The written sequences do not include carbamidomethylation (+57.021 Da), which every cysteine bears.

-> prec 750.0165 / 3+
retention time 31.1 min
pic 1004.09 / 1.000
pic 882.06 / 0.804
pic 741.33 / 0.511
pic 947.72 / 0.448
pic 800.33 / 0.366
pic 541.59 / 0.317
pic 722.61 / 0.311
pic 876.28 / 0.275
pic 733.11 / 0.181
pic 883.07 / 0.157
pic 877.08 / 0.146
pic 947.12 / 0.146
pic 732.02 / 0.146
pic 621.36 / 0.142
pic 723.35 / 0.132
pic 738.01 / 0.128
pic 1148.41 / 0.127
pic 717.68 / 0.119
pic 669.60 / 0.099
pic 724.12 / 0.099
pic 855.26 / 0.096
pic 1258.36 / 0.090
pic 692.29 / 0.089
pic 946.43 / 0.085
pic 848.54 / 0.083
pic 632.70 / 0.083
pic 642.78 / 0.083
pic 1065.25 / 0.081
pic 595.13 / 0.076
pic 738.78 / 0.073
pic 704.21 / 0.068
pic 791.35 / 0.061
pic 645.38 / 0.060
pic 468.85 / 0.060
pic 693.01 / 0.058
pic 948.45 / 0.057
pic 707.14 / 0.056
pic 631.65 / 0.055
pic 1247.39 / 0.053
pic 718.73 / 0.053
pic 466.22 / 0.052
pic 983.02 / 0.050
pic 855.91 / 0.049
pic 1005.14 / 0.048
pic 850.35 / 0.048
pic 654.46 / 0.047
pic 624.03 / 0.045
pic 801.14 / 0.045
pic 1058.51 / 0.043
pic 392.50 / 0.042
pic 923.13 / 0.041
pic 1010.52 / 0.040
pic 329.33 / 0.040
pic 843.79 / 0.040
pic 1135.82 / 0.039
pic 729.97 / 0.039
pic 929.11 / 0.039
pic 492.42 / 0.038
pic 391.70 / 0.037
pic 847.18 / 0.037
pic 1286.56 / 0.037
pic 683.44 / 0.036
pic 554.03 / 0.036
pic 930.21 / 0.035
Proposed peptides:
#1 QIIMYTDVSDVKMEEGSM(ox)R (confident)
Modifications: oxidation on M18
Elemental formula: C93H154N24O34S3
Calculated monoisotopic mass: 2247.0221 Da
Explained intensity: 46%
From protein: Aspartyl/glutamyl-tRNA(Asn/Gln) amidotransferase subunit B (gatB, A0A2T5IMB8)
Order not fixed by the main ion series: Q1-I2, T6-D7, S9-D10, M13-E14, G16-R19
Identified fragments:
pic 1004.09 / 1.000 y17^2
pic 882.06 / 0.804 y15^2
pic 741.33 / 0.511 ?
pic 947.72 / 0.448 y16^2
pic 800.33 / 0.366 y14^2
pic 541.59 / 0.317 y9^2
pic 722.61 / 0.311 ?
pic 876.28 / 0.275 ?
pic 733.11 / 0.181 ?
pic 883.07 / 0.157 ?
pic 877.08 / 0.146 ?
pic 947.12 / 0.146 ?
pic 732.02 / 0.146 ?
pic 621.36 / 0.142 a5
pic 723.35 / 0.132 ?
pic 738.01 / 0.128 ?
pic 1148.41 / 0.127 ?
pic 717.68 / 0.119 ?
pic 669.60 / 0.099 y17^3
pic 724.12 / 0.099 ?
pic 855.26 / 0.096 y7
pic 1258.36 / 0.090 ?
pic 692.29 / 0.089 y12^2
pic 946.43 / 0.085 b8-H2O
pic 848.54 / 0.083 ?
pic 632.70 / 0.083 ?
pic 642.78 / 0.083 y11^2
pic 1065.25 / 0.081 ?
pic 595.13 / 0.076 y5
pic 738.78 / 0.073 ?
pic 704.21 / 0.068 ?
pic 791.35 / 0.061 ?
pic 645.38 / 0.060 ?
pic 468.85 / 0.060 ?
pic 693.01 / 0.058 ?
pic 948.45 / 0.057 ?
pic 707.14 / 0.056 ?
pic 631.65 / 0.055 ?
pic 1247.39 / 0.053 ?
pic 718.73 / 0.053 ?
pic 466.22 / 0.052 y4
pic 983.02 / 0.050 ?
pic 855.91 / 0.049 ?
pic 1005.14 / 0.048 ?
pic 850.35 / 0.048 ?
pic 654.46 / 0.047 ?
pic 624.03 / 0.045 ?
pic 801.14 / 0.045 ?
pic 1058.51 / 0.043 ?
pic 392.50 / 0.042 ?
pic 923.13 / 0.041 ?
pic 1010.52 / 0.040 ?
pic 329.33 / 0.040 ?
pic 843.79 / 0.040 ?
pic 1135.82 / 0.039 ?
pic 729.97 / 0.039 ?
pic 929.11 / 0.039 ?
pic 492.42 / 0.038 y8^2
pic 391.70 / 0.037 ?
pic 847.18 / 0.037 ?
pic 1286.56 / 0.037 ?
pic 683.44 / 0.036 ?
pic 554.03 / 0.036 ?
pic 930.21 / 0.035 ?

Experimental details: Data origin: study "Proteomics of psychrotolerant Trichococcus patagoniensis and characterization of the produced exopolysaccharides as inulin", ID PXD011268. The sample material stems from Trichococcus patagoniensis. Sample details: strain: DSM 18806T; material: cells; treatment: growth at 30 °C; extract: French press lysate, in-gel tryptic digest; fraction: gel slice b. Proteolysis: trypsin. Spectra were acquired by CID fragmentation; the instrument was LTQ Orbitrap. The fragment scans are low resolution (about ±0.5 m/z).